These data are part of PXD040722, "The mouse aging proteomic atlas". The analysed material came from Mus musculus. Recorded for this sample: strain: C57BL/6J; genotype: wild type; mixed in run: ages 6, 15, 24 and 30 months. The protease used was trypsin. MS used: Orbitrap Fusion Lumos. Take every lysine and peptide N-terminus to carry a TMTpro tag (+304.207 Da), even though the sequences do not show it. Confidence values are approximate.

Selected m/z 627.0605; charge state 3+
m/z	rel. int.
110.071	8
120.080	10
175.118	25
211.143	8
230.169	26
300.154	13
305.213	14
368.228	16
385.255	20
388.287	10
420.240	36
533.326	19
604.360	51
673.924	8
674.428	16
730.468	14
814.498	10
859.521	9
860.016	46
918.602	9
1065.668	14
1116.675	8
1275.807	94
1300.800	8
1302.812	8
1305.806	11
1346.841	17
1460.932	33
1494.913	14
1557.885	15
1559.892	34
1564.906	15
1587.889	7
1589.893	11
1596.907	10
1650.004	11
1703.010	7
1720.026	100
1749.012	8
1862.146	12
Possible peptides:
1. DIAPLFTKPLR - 99%
Modifications: only the fixed ones
Intensity explained: 47%
Protein match: Titin (Ttn, A2ASS6)
Protein positions: 4998-5008
Observed mass: 1878.160 Da
Order not shown by the fragments: P4-L5, T7-K8, P9-L10
Labelled peaks: 120.080 = immonium F | 175.118 = y1 | 211.143 = int PL | 305.213 = cleaved tag | 368.228 = y3-NH3 | 385.255 = y3 | 420.240 = b1 | 533.326 = b2 | 604.360 = b3 | 673.924 = y9++ | 730.468 = y10++ | 814.498 = b5 | 918.602 = y5 | 1065.668 = y6 | 1275.807 = y8 | 1346.841 = y9 | 1494.913 = b8